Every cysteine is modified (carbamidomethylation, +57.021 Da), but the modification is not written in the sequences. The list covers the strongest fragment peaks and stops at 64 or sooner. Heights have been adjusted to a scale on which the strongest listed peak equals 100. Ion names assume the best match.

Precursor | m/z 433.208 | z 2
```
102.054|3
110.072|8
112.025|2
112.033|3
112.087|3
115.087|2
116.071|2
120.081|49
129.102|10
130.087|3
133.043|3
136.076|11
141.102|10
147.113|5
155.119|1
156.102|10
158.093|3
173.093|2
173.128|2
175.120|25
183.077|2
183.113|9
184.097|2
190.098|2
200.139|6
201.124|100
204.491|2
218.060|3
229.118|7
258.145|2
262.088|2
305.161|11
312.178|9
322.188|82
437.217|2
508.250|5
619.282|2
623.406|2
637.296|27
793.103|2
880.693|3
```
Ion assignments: 175.120 is y1+ +R; 322.188 is y2+ +F; 437.217 is y3+ +D; 508.250 is y4+ +A; 637.296 is y5+ +E; 229.118 is b2+ +DI; 158.093 is y1-NH3+; 305.161 is y2-NH3+; 619.282 is y5-H2O+; 201.124 is a2+; 102.054 is imm E; 112.087 is imm R-NH3; 120.081 is imm F
Peptide call: DIEADFR (prob. 0.99)
Elemental formula: C37H56N10O14
Monoisotopic mass: 864.3977 Da
Explained intensity: 73%
Bonds covered: 5 of 6
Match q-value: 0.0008
Source protein: Nucleotidyl transferase domain-containing protein (TPE_0728, S6A852)
Residues: 55-61
Residues whose order the peaks leave open: D1-I2

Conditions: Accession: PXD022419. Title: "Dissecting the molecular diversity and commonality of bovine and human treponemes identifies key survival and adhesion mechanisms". The sample: organism: Treponema pedis; material: cell pellet. The proteins underwent trypsin digestion. The instrument in this experiment was Q Exactive.